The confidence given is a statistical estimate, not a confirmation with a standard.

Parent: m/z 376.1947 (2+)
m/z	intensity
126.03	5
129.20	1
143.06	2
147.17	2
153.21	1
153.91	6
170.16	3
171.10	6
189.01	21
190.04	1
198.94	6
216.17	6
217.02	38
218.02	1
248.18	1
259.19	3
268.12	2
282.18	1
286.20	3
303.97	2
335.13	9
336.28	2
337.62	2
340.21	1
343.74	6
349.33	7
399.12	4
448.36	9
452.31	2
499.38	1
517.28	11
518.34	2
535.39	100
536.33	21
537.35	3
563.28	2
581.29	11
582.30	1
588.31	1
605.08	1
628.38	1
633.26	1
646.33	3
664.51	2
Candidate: SESLSTK
Match probability: 0.99
Modified residues: none; Chemical formula: C30H54N8O14; Calculated mass: 750.3759 Da; Share of listed intensity explained: 70%; Backbone bonds with an ion: 6 of 6; Source protein: Methyl-accepting chemotaxis protein McpC (mcpC, P54576); Residues: 405-411; Stretches of unproven order: none
Annotated peaks: [(147.17, "y1+"), (248.18, "y2+"), (335.13, "y3+"), (448.36, "y4+"), (535.39, "y5+"), (664.51, "y6+"), (217.02, "b2+"), (517.28, "y5-H2O+"), (646.33, "y6-H2O+"), (286.20, "b3-H2O+"), (189.01, "a2+"), (536.33, "y5+ isotope")]

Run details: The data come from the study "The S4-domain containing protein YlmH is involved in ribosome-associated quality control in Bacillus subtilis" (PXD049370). Taxonomy: Bacillus subtilis subsp. subtilis str. 168. The sample: strain: 168; material: cells; medium: LB; extract: anti-FLAG affinity pull-down, in-gel tryptic digest. The peptides come from proteins digested with trypsin. These spectra were measured on Q Exactive Plus. Fragment masses are of low resolution, good to about 0.5 m/z.